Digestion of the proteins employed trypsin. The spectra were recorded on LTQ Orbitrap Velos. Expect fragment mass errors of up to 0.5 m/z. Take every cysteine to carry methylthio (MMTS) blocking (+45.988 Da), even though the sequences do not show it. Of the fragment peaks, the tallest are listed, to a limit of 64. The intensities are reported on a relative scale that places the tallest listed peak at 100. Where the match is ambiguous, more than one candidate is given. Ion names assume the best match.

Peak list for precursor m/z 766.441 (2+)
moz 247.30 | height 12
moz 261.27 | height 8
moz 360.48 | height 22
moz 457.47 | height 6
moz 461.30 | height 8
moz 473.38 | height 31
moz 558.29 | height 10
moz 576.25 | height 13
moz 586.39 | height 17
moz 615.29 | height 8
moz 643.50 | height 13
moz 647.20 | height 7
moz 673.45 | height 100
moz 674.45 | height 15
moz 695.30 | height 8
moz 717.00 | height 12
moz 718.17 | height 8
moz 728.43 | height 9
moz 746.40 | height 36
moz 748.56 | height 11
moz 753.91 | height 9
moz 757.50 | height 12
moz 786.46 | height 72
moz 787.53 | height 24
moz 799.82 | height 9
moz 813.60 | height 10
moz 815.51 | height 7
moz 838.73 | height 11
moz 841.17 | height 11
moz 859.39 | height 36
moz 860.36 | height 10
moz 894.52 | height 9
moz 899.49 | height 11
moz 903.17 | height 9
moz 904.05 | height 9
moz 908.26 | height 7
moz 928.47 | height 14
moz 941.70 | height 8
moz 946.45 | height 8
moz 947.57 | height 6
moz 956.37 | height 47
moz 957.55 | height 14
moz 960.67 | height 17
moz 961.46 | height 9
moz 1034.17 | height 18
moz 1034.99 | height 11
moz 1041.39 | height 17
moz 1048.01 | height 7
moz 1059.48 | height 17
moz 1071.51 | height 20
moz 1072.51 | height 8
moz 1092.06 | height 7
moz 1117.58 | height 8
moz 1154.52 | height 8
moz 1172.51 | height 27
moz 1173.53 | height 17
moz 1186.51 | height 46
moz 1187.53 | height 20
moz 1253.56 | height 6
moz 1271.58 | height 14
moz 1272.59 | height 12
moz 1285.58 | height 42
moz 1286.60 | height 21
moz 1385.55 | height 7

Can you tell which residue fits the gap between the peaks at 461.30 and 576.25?
Observed difference: 114.95. Matching residue: aspartate (D). Residue mass: 115.03.

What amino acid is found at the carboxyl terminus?
The residue is lysine (K).

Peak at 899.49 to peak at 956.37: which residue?
Difference 56.88, in line with glycine (G) (residue mass 57.02).

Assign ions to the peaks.
261.27 is y2 +NK, 473.38 is y4 +IV, 586.39 is y5 +L, 673.45 is y6 +S, 786.46 is y7 +I, 899.49 is y8 +L, 956.37 is y9 +G, 1071.51 is y10 +D, 1186.51 is y11 +D, 1285.58 is y12 +V, 643.50 is y12^2, 717.00 is y13^2 +F, 247.30 is b2 +VF, 461.30 is b4 +VD, 576.25 is b5 +D, 746.40 is b7 +GL, 859.39 is b8 +I, 946.45 is b9 +S, 1059.48 is b10 +L, 1172.51 is b11 +I, 1271.58 is b12 +V, 1385.55 is b13 +N, 558.29 is b5-H2O, 615.29 is b6-H2O, 728.43 is b7-H2O, 928.47 is b9-H2O, 1041.39 is b10-H2O, 1154.52 is b11-H2O, 1253.56 is b12-H2O, 757.50 is p-H2O^2, 674.45 is y6 isotope, 787.53 is y7 isotope, 860.36 is b8 isotope, 947.57 is b9 isotope, 957.55 is y9 isotope, 1072.51 is y10 isotope, 1173.53 is b11 isotope, 1187.53 is y11 isotope, 1272.59 is b12 isotope, 1286.60 is y12 isotope

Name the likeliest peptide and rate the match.
1. VFVDDGLISLIVNK (prob. 99%)

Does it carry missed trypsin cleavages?
Missed sites: 0.

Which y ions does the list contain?
y2, y4, y5, y6, y7, y8, y9, y10, y11, y12 and y13.